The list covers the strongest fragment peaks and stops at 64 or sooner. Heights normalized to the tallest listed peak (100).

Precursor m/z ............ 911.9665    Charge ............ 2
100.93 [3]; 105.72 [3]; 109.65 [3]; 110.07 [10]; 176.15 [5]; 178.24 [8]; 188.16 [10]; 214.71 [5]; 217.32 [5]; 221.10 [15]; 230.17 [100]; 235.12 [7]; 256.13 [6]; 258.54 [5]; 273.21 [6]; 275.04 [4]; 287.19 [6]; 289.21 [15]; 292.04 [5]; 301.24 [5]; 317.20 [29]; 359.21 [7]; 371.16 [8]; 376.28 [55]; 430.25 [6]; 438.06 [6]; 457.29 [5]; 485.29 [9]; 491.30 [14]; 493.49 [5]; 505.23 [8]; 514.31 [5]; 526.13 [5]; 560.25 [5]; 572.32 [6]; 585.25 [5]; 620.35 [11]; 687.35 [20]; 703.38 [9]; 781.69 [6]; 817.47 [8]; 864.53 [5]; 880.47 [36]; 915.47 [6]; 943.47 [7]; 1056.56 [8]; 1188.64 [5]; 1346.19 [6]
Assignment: [+229.1629]-SPASDQQLM[+15.9949]EDK[+229.1629] [99%]
Formula: C70[13C]8H129N17[15N]2O28S
Calculated monoisotopic mass: 1821.9184 Da
Share of listed intensity explained: 64%
Cleavages seen: 9 of 11
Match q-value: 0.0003
Organism: Homo sapiens
Observed mass: 1821.918 Da
Stretches of unproven order: P2-A3
Fragment ions: 230.17 whole tag; 376.28 y1+; 880.47 y5+; 317.20 b1+; 687.35 b5+; 289.21 a1+; 491.30 y2+; 620.35 y3+; 485.29 b3+; 703.38 y4-CH4SO+; 1056.56 b8+; 371.16 internal-PASD; 943.47 b7+; 572.32 b4+; 256.13 internal-PAS; 915.47 a7+; 457.29 a3+

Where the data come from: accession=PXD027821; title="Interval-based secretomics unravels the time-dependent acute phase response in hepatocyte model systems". Species of origin: Homo sapiens. The digesting enzyme was trypsin. Instrument of acquisition: Q Exactive.